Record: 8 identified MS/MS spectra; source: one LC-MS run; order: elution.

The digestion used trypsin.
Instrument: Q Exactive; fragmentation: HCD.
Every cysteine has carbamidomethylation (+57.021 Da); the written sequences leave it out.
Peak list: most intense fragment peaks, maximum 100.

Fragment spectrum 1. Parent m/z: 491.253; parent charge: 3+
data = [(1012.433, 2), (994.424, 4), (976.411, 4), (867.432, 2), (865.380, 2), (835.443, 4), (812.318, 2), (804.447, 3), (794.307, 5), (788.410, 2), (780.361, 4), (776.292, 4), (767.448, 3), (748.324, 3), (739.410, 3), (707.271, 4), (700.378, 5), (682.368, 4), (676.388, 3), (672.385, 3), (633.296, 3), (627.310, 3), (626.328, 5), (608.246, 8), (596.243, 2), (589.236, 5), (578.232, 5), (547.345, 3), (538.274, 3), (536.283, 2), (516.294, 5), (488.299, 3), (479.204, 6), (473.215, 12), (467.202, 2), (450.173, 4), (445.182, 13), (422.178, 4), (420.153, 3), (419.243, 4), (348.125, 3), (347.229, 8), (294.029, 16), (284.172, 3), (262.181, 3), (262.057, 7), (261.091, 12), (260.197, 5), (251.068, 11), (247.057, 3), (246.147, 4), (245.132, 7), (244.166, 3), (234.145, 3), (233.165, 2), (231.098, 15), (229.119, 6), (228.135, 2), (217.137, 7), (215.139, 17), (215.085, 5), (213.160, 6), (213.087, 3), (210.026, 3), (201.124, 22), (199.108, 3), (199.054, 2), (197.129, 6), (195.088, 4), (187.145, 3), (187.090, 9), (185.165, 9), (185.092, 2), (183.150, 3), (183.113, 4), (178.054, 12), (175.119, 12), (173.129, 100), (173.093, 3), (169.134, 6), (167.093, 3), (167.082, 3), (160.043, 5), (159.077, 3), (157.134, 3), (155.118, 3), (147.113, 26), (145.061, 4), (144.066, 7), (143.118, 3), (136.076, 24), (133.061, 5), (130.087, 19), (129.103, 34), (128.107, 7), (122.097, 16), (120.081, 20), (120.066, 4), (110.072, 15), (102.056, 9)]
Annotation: 147.113 -> y1+, 260.197 -> y2+, 347.229 -> y3+, 547.345 -> y5+, 676.388 -> y6+, 804.447 -> y7+, 201.124 -> b2+, 1012.433 -> b10+, 129.103 -> y1-H2O+, 130.087 -> y1-NH3+, 627.310 -> y12-H2O++, 183.113 -> b2-H2O+, 994.424 -> b10-H2O+, 173.129 -> a2+, 102.056 -> Imm-E, 110.072 -> Imm-H
Matches:
#1 TVEGSGHQESISIK (prob. 99%)
Calculated mass: 1470.7314 Da

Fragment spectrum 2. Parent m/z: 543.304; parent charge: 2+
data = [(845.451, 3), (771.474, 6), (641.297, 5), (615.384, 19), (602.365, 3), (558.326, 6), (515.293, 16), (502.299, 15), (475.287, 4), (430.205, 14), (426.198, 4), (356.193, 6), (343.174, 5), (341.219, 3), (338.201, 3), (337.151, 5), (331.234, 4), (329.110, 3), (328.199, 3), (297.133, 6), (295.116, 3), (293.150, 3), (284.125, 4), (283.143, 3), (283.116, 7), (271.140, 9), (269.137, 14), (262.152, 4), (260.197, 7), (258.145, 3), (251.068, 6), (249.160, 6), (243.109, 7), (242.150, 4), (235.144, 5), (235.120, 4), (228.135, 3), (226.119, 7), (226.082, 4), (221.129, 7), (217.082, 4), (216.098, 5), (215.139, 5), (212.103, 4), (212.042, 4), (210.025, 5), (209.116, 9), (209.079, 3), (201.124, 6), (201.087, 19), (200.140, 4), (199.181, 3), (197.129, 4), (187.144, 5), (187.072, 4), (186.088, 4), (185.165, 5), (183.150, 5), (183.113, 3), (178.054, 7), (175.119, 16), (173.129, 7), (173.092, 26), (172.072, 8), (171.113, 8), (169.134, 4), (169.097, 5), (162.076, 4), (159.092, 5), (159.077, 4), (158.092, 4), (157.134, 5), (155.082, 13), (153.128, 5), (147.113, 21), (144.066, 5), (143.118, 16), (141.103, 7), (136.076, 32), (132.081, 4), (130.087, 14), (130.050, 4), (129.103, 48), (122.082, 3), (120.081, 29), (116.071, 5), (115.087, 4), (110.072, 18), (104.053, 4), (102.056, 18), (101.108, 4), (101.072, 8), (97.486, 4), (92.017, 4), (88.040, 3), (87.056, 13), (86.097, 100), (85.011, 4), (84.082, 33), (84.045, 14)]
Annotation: 147.113 -> y1+, 260.197 -> y2+, 331.234 -> y3+, 502.299 -> y5+, 615.384 -> y6+, 771.474 -> y8+, 201.087 -> b2+, 129.103 -> y1-H2O+, 130.087 -> y1-NH3+, 173.092 -> a2+, 243.109 -> internal GNA, 271.140 -> internal NGV, 356.193 -> internal LGNA, 84.045 -> Imm-E-H2O, 84.082 -> Imm-K-NH3, 86.097 -> Imm-L/I, 87.056 -> Imm-N, 101.108 -> Imm-K, 102.056 -> Imm-E
Matches:
#1 AENGVLGNALK (prob. 99%)
Calculated mass: 1084.5877 Da

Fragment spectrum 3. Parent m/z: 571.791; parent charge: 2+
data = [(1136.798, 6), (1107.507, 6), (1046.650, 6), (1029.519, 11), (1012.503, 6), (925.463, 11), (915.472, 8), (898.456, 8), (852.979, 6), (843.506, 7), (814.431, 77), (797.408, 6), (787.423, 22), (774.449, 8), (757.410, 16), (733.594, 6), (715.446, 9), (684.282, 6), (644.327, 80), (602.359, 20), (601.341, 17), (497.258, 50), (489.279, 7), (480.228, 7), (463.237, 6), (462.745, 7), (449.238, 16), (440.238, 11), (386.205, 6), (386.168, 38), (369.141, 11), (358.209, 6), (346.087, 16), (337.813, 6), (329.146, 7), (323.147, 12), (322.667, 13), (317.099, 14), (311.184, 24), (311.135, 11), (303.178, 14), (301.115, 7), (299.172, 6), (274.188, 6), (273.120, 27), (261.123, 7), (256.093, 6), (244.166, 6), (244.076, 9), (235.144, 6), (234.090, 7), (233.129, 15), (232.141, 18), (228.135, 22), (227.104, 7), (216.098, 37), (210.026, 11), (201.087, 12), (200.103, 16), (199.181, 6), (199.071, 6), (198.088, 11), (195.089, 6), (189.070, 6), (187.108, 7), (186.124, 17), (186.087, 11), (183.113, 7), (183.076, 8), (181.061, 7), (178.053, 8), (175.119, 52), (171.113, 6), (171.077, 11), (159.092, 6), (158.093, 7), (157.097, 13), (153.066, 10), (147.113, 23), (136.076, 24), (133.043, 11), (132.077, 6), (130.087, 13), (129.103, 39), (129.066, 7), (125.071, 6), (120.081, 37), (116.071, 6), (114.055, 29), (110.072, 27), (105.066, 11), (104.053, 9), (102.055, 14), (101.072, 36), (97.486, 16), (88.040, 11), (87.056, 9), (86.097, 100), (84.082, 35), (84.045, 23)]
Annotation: 175.119 -> y1+, 232.141 -> y2+, 303.178 -> y3+, 440.238 -> y4+, 497.258 -> y5+, 644.327 -> y6+, 322.667 -> y6++, 757.410 -> y7+, 814.431 -> y8+, 1029.519 -> y10+, 114.055 -> b1+, 201.087 -> b2+, 329.146 -> b3+, 386.168 -> b4+, 158.093 -> y1-NH3+, 480.228 -> y5-NH3+, 797.408 -> y8-NH3+, 925.463 -> y9-NH3+, 463.237 -> y9-NH3++, 1012.503 -> y10-NH3+, 183.076 -> b2-H2O+, 311.135 -> b3-H2O+, 369.141 -> b4-NH3+, 129.066 -> internal AG, 171.113 -> internal GL, 186.087 -> internal QG, 195.089 -> internal GH, 198.088 -> internal SQ-H2O, 216.098 -> internal SQ, 273.120 -> internal SQG, 299.172 -> internal QGL, 323.147 -> internal GHAG, 386.205 -> internal SQGL, 84.045 -> Imm-Q-NH3, 86.097 -> Imm-L/I, 101.072 -> Imm-Q, 110.072 -> Imm-H, 120.081 -> Imm-F
Matches:
#1 [+42.0106]-ASQGLFGHAGR (prob. 99%)
Calculated mass: 1141.5629 Da

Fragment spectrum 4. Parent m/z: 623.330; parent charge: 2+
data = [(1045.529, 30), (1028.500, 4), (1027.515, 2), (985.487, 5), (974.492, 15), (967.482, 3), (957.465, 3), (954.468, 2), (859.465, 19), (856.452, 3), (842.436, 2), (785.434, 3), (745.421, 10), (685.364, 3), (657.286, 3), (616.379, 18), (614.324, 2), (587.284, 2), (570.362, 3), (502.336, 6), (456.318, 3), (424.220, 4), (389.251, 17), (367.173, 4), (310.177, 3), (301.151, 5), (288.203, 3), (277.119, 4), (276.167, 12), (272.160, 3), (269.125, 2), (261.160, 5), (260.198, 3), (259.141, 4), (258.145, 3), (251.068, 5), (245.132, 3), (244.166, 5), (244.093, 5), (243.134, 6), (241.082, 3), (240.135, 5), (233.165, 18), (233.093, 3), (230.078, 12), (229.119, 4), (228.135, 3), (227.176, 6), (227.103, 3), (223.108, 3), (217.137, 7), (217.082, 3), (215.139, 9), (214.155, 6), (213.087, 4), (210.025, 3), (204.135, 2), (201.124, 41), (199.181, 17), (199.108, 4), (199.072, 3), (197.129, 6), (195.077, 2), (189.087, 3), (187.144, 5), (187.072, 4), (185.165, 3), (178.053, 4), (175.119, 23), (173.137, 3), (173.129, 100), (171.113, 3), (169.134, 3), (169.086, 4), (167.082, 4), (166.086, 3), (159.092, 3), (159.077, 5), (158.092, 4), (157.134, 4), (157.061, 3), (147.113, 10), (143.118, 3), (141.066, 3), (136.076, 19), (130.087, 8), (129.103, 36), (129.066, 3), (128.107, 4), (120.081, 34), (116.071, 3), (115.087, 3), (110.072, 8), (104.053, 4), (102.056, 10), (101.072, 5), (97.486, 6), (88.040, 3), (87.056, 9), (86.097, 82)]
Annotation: 175.119 -> y1+, 276.167 -> y2+, 389.251 -> y3+, 502.336 -> y4+, 616.379 -> y5+, 745.421 -> y6+, 859.465 -> y7+, 974.492 -> y8+, 1045.529 -> y9+, 201.124 -> b2+, 272.160 -> b3+, 158.092 -> y1-NH3+, 259.141 -> y2-NH3+, 842.436 -> y7-NH3+, 957.465 -> y8-NH3+, 1027.515 -> y9-H2O+, 1028.500 -> y9-NH3+, 173.129 -> a2+, 244.166 -> a3+, 614.324 -> precursor-H2O++, 159.077 -> internal AD-CO, 187.072 -> internal AD, 187.144 -> internal LT-CO, 197.129 -> internal LT-H2O, 199.181 -> internal IL-CO, 215.139 -> internal LT, 227.176 -> internal IL, 228.135 -> internal NI, 230.078 -> internal DN, 244.093 -> internal NE, 86.097 -> Imm-L/I, 87.056 -> Imm-N, 88.040 -> Imm-D, 102.056 -> Imm-E
Matches:
#1 SLADNENILTR (prob. 99%)
Calculated mass: 1244.6361 Da

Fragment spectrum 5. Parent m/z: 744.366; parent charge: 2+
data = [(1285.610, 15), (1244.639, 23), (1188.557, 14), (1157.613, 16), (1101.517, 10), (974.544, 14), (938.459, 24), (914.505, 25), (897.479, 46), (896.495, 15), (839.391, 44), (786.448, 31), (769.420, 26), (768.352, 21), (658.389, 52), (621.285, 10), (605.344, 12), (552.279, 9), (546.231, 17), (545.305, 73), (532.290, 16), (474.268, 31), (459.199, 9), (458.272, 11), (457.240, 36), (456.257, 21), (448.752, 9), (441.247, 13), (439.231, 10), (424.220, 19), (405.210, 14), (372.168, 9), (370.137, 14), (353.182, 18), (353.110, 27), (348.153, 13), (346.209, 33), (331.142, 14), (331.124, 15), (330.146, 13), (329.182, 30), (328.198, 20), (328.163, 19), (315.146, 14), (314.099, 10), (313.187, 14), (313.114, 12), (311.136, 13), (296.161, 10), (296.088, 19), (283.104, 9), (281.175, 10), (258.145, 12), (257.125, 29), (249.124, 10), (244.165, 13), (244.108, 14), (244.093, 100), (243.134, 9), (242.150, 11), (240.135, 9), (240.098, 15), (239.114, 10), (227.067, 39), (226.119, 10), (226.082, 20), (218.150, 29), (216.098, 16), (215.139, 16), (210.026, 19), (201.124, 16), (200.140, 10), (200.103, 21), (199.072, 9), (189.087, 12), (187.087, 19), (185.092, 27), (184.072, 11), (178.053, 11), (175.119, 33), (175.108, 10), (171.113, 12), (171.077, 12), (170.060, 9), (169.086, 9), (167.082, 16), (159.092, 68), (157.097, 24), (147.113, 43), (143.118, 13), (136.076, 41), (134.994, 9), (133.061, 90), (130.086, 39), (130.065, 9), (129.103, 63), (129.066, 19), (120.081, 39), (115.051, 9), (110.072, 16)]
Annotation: 147.113 -> y1+, 218.150 -> y2+, 346.209 -> y3+, 474.268 -> y4+, 545.305 -> y5+, 658.389 -> y6+, 786.448 -> y7+, 914.505 -> y8+, 1157.613 -> y10+, 1244.639 -> y11+, 244.093 -> b2+, 331.124 -> b3+, 129.103 -> y1-H2O+, 130.086 -> y1-NH3+, 200.140 -> y2-H2O+, 201.124 -> y2-NH3+, 328.198 -> y3-H2O+, 329.182 -> y3-NH3+, 456.257 -> y4-H2O+, 457.240 -> y4-NH3+, 769.420 -> y7-NH3+, 897.479 -> y8-NH3+, 226.082 -> b2-H2O+, 227.067 -> b2-NH3+, 313.114 -> b3-H2O+, 314.099 -> b3-NH3+, 370.137 -> b4-H2O+, 216.098 -> a2+, 313.187 -> internal QLA, 328.163 -> internal AQQ, 331.142 -> internal SGW, 372.168 -> internal GWQ, 441.247 -> internal QQLA, 459.199 -> internal QSGW, 159.092 -> Imm-W
Matches:
#1 DQSGWQQLAQQAK (prob. 99%)
Calculated mass: 1486.7165 Da

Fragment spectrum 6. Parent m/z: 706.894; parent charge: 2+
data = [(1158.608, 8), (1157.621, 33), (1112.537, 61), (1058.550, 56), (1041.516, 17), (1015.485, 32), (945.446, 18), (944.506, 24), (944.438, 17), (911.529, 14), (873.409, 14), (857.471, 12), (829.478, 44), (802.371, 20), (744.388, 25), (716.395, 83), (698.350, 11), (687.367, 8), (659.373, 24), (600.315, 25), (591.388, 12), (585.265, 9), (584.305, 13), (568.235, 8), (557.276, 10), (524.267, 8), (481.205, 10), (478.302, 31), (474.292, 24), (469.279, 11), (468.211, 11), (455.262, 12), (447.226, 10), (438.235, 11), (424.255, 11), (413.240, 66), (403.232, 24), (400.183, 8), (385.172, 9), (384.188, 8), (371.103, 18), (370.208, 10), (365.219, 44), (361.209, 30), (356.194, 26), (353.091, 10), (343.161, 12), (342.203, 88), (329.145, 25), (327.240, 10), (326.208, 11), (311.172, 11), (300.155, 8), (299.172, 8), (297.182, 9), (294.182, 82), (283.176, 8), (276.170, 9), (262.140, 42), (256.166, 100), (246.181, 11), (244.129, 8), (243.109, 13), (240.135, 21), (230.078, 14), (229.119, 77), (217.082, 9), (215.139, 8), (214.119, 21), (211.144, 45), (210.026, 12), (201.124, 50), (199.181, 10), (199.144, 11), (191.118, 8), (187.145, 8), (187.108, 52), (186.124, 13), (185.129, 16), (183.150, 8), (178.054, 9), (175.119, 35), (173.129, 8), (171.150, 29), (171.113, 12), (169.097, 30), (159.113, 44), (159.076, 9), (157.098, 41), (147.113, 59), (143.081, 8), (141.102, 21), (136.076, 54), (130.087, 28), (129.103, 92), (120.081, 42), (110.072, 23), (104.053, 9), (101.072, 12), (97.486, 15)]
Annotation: 147.113 -> y1+, 262.140 -> y2+, 361.209 -> y3+, 474.292 -> y4+, 659.373 -> y6+, 716.395 -> y7+, 829.478 -> y8+, 944.506 -> y9+, 1058.550 -> y10+, 1157.621 -> y11+, 157.098 -> b2+, 256.166 -> b3+, 469.279 -> b5+, 584.305 -> b6+, 130.087 -> y1-NH3+, 244.129 -> y2-H2O+, 1041.516 -> y10-NH3+, 129.103 -> a2+, 243.109 -> internal GGQ, 299.172 -> internal GQL, 329.145 -> internal VND, 343.161 -> internal NDL, 356.194 -> internal LGGQ, 370.208 -> internal GVVN, 400.183 -> internal NDLG, 101.072 -> Imm-Q
Matches:
#1 VGVVNDLGGQLVDK (prob. 99%)
Calculated mass: 1411.7671 Da

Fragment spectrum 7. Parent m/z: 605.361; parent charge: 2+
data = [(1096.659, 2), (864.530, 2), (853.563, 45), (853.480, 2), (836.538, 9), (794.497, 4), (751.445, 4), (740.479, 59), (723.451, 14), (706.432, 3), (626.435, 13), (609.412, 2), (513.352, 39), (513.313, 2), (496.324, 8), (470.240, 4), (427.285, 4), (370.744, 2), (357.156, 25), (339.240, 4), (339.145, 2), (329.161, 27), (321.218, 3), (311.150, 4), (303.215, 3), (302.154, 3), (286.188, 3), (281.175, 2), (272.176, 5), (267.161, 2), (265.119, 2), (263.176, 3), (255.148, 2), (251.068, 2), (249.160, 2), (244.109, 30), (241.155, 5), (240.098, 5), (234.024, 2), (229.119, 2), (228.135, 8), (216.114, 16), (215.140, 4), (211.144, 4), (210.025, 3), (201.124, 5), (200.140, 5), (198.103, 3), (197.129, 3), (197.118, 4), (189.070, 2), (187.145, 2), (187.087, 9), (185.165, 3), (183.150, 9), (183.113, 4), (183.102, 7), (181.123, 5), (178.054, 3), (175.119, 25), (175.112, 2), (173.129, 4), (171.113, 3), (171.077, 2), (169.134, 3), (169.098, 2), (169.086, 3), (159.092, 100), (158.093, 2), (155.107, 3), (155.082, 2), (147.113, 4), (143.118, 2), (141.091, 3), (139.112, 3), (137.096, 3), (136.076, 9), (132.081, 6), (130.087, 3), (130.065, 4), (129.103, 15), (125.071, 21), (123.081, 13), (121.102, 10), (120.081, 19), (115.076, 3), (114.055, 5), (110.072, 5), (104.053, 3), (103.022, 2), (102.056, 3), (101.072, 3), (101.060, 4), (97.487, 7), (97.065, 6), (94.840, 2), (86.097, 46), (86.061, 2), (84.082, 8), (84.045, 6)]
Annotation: 175.119 -> y1+, 303.215 -> y2+, 513.352 -> y4+, 626.435 -> y5+, 740.479 -> y6+, 370.744 -> y6++, 853.563 -> y7+, 427.285 -> y7++, 1096.659 -> y9+, 114.055 -> b1+, 171.077 -> b2+, 357.156 -> b3+, 470.240 -> b4+, 158.093 -> y1-NH3+, 286.188 -> y2-NH3+, 496.324 -> y4-NH3+, 609.412 -> y5-NH3+, 723.451 -> y6-NH3+, 836.538 -> y7-NH3+, 339.145 -> b3-H2O+, 86.061 -> a1+, 329.161 -> a3+, 183.150 -> internal IP-CO, 200.140 -> internal IN-CO, 211.144 -> internal IP, 216.114 -> internal GW-CO, 228.135 -> internal IN, 244.109 -> internal GW, 339.240 -> internal PLK, 84.082 -> Imm-K-NH3, 86.097 -> Imm-L/I, 159.092 -> Imm-W
Matches:
#1 [+42.0106]-AGWINIPLKR (prob. 99%)
Calculated mass: 1208.7030 Da

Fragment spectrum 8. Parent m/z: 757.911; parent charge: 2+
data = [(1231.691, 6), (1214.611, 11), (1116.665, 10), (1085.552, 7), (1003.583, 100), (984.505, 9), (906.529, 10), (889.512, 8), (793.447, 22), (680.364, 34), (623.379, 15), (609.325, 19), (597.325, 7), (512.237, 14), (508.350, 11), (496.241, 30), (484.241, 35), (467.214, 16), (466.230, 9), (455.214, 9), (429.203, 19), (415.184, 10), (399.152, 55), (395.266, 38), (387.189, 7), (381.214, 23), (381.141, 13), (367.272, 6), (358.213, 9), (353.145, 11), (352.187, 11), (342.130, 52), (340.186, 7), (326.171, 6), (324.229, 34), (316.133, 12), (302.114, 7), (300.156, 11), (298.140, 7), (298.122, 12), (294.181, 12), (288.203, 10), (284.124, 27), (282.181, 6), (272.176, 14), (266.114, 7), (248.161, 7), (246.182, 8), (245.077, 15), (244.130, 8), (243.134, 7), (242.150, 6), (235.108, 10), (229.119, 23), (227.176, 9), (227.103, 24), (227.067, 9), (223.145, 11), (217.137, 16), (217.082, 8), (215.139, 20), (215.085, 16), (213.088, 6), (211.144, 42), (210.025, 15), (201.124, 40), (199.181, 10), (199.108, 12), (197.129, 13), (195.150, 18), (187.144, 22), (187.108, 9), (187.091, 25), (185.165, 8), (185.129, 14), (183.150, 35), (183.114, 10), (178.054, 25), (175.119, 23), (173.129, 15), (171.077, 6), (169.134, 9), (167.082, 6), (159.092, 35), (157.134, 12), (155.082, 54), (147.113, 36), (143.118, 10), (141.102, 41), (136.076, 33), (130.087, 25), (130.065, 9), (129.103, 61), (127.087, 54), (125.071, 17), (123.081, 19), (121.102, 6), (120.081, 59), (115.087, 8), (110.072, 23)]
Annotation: 147.113 -> y1+, 294.181 -> y2+, 381.214 -> y3+, 496.241 -> y4+, 609.325 -> y5+, 680.364 -> y6+, 793.447 -> y7+, 906.529 -> y8+, 1003.583 -> y9+, 1116.665 -> y10+, 1231.691 -> y11+, 155.082 -> b2+, 284.124 -> b3+, 399.152 -> b4+, 512.237 -> b5+, 129.103 -> y1-H2O+, 130.087 -> y1-NH3+, 889.512 -> y8-NH3+, 266.114 -> b3-H2O+, 381.141 -> b4-H2O+, 127.087 -> a2+, 484.241 -> a5+, 300.156 -> internal AID, 324.229 -> internal LPL, 326.171 -> internal DLP, 342.130 -> internal PED, 387.189 -> internal AIDS, 395.266 -> internal PLIA, 455.214 -> internal PEDL, 508.350 -> internal PLIAI, 623.379 -> internal PLIAID, 120.081 -> Imm-F
Matches:
#1 GPEDLPLIAIDSFK (prob. 99%)
Calculated mass: 1513.8028 Da